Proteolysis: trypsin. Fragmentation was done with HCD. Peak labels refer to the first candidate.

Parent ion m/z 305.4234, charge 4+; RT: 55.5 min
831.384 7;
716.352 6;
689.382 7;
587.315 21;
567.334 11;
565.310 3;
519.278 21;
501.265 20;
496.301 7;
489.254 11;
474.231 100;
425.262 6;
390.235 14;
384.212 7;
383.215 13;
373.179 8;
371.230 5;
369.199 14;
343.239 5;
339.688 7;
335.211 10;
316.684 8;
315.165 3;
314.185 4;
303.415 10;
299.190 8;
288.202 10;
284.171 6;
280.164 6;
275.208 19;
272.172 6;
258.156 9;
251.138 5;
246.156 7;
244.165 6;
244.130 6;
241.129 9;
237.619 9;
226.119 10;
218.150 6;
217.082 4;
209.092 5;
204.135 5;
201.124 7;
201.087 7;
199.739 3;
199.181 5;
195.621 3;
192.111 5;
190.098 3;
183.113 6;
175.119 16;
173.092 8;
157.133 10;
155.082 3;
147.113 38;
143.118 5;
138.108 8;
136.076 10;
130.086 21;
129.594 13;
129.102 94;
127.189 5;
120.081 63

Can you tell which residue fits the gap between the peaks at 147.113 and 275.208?
They sit 128.095 apart, and that matches lysine (K) (residue mass 128.095).

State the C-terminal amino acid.
Lysine (K)

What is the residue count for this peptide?
10 residues.

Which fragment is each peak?
147.113 -> y1, 275.208 -> y2, 138.108 -> y2++, 390.235 -> y3, 195.621 -> y3++, 519.278 -> y4, 316.684 -> y5++, 369.199 -> y9+++, 587.315 -> b5, 129.102 -> y1-H2O, 130.086 -> y1-NH3, 129.594 -> y2-NH3++, 501.265 -> y4-H2O, 251.138 -> y4-H2O++, 474.231 -> internal TRTD

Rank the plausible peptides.
ITRTDIEDKK [firm]

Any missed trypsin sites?
n = 2; after R3 and K9.

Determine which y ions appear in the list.
y1, y2, y3, y4, y5 and y9.

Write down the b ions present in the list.
b5.